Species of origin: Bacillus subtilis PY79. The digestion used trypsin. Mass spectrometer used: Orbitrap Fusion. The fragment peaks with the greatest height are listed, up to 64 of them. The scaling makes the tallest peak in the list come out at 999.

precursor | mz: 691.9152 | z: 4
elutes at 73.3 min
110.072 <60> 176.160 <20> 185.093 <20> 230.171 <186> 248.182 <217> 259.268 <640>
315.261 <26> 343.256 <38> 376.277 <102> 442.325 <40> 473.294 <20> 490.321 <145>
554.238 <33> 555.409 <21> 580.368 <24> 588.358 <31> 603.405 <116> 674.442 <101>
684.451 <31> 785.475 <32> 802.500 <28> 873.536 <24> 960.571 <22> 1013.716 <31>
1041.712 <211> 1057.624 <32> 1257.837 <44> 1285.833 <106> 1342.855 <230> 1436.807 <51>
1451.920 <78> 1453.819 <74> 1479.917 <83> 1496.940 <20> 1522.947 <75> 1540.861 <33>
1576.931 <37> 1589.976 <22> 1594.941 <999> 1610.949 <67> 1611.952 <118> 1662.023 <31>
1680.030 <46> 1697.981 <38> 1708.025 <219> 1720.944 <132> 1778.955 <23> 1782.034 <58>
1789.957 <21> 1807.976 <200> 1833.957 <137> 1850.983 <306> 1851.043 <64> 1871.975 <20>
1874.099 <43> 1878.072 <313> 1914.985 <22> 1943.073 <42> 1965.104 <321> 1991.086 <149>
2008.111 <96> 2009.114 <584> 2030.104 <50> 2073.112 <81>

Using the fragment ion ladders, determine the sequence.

The precursor's neutral mass is 2763.632 Da, given m/z 691.9152 and charge 4+.

Here is the y series, read from the C-terminus and starting from water plus a proton (19.018):
y1 376.277: +357.259 = K(+229.16)
y2 490.321: +114.044 = N
y3 603.405: +113.084 = L/I
y4 674.442: +71.037 = A
y5 802.500: +128.058 = Q
y6 873.536: +71.036 = A
y7 960.571: +87.035 = S
y8 1057.624: +97.053 = P
Between the last y ion and the whole peptide (MH+): 1707.01 = a gap of unknown composition

Take a proton (1.007) as the start and read the b series from the N-terminus:
b1 343.256: +342.249 = L/I with the terminal +229.16
b2 442.325: +99.069 = V
b3 555.409: +113.084 = L/I
b4 684.451: +129.042 = E
b5 1041.712: +357.261 = K(+229.16)
b7 1285.833: +244.121 = a gap that fits F + P, or L/I + M (order open)
b8 1342.855: +57.022 = G
b9 1479.917: +137.062 = H
b10 1594.941: +115.024 = D
b11 1708.025: +113.084 = L/I

From these steps alone: (tmt)-LVLEK(tmt){244.121}GHDLPSAQALNK(tmt). I and L are not distinguished.

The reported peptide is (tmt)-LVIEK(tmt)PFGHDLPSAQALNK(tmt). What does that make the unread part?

244.121 = PF (calculated 244.121)
Calculated mass 2763.626 Da; observed 2763.632 Da.

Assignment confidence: 99%
Annotated peaks:
110.072 → H immonium
230.171 → intact tag
315.261 → a1
343.256 → b1
376.277 → y1
442.325 → b2
473.294 → y2-17
490.321 → y2
554.238 → internal PFGHD
555.409 → b3
603.405 → y3
674.442 → y4
684.451 → b4
785.475 → y5-17
802.500 → y5
873.536 → y6
960.571 → y7
1013.716 → a5
1041.712 → b5
1057.624 → y8
1257.837 → a7
1285.833 → b7
1342.855 → b8
1451.920 → a9
1479.917 → b9
1576.931 → b10-18
1594.941 → b10
1680.030 → a11
1708.025 → b11
1874.099 → b13-18